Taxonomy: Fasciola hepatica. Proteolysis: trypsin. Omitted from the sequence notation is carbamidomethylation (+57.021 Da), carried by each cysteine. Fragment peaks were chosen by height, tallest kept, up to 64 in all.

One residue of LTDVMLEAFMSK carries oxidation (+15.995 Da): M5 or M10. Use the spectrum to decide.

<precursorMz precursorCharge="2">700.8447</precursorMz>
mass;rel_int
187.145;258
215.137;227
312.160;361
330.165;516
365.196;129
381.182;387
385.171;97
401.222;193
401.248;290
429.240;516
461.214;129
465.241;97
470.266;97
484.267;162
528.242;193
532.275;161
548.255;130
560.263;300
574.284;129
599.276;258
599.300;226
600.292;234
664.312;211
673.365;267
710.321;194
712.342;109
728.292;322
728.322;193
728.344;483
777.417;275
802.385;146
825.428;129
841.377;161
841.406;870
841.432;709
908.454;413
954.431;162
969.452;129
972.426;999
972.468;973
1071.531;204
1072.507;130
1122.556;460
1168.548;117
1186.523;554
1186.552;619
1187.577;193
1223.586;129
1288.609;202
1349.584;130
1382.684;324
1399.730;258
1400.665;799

The ion evidence from y3 at 381.182, b6 at 673.365 and y7 at 841.406 matches a modified M10 and not a modification on M5. It is on M10, making the peptide LTDVMLEAFM[+15.9949]SK.

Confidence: 99%
Ion assignments: 972.468: y8, 841.406: y7, 1186.552: y10, 330.165: b3, 429.240: b4, 1122.556: y10-CH4SO, 908.454: y8-CH4SO, 381.182: y3, 312.160: b3-H2O, 777.417: y7-CH4SO, 673.365: b6, 187.145: a2, 599.276: y5, 215.137: b2, 1071.531: y9, 710.321: y6-H2O, 528.242: y4, 728.322: y6, 954.431: y8-H2O, 1168.548: y10-H2O